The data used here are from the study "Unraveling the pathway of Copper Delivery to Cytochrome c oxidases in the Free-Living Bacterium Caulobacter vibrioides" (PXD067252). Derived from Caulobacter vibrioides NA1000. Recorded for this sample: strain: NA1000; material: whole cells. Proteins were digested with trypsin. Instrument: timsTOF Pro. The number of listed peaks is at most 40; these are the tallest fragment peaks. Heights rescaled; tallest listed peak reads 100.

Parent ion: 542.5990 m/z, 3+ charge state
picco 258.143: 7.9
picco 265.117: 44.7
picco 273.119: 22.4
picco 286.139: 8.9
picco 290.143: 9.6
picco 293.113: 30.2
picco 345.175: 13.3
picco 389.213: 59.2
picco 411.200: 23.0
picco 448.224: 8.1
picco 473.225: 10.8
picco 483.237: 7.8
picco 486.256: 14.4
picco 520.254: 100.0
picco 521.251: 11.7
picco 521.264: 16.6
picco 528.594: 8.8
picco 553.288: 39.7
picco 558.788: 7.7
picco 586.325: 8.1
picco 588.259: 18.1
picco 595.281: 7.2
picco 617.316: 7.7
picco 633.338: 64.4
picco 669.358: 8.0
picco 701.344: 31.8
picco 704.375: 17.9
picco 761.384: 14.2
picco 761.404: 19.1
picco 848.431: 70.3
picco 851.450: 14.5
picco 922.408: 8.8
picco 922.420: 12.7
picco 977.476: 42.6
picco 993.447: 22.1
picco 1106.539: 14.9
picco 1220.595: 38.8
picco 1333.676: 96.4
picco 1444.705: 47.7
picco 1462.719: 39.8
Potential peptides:
1) YEIDKESGALMVDR (very high)
Modified residues: none
Chemical formula: C69H112N18O25S
Error: -0.9 ppm
Share of listed intensity explained: 79%
Cleavages seen: 12 of 13
Order not shown by the fragments: D13-R14
Fragment ions: int. KE = 258.14 | a2 = 265.12 | y2-NH3 = 273.12 | y2 = 290.14 | b2 = 293.11 | int. KES = 345.18 | y3 = 389.21 | int. EIDK = 486.26 | y4 = 520.25 | y10²⁺ = 553.29 | y5 = 633.34 | y6 = 704.38 | y7 = 761.40 | y8 = 848.43 | b8 = 922.42 | y9 = 977.48 | b9 = 993.45 | b10 = 1106.54 | y11 = 1220.60 | y12 = 1333.68 | y13-H2O = 1444.71 | y13 = 1462.72